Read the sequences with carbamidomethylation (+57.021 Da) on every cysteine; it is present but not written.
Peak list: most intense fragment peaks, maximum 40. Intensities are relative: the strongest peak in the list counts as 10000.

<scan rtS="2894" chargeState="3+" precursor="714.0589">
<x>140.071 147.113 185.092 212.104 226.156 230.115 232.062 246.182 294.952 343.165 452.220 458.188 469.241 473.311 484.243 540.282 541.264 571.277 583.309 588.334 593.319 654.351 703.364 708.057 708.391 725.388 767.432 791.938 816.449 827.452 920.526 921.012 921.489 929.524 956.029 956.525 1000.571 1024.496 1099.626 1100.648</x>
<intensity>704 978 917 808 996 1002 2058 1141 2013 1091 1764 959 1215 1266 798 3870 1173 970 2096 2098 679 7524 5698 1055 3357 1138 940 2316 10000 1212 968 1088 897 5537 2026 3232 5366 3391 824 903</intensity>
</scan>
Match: QTASVAPKEEVAILDDNLVK
Match confidence: 0.99
Also possible: none
Modified residues: none
Elemental formula: C93H158N24O33
Calculated mass: 2139.1423 Da
Source protein: Sodium/iodide cotransporter (SLC5A5, Q92911)
Protein positions: 570-589
Neutral mass: 2139.155 Da
Peaks accounted for: y(1)+ 147.113 | b(2)-H2O+ 212.104 | internal-PK 226.156 | b(2)+ 230.115 | y(2)+ 246.182 | internal-DNL 343.165 | internal-LDDN 458.188 | b(5)-H2O+ 469.241 | y(4)+ 473.311 | internal-PKEE 484.243 | b(6)-H2O+ 540.282 | b(6)-NH3+ 541.264 | internal-PKEEV 583.309 | y(5)+ 588.334 | b(13)-NH3++ 654.351 | y(6)+ 703.364 | precursor-H2O+++ 708.057 | y(14)++ 791.938 | y(7)+ 816.449 | y(15)++ 827.452 | y(8)+ 929.524 | y(18)++ 956.029 | y(18)++ isotope 956.525 | y(9)+ 1000.571 | b(10)-NH3+ 1024.496 | y(10)+ 1099.626

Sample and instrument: Derived from Homo sapiens. Peptides were generated by digestion with trypsin. Fragmentation | HCD.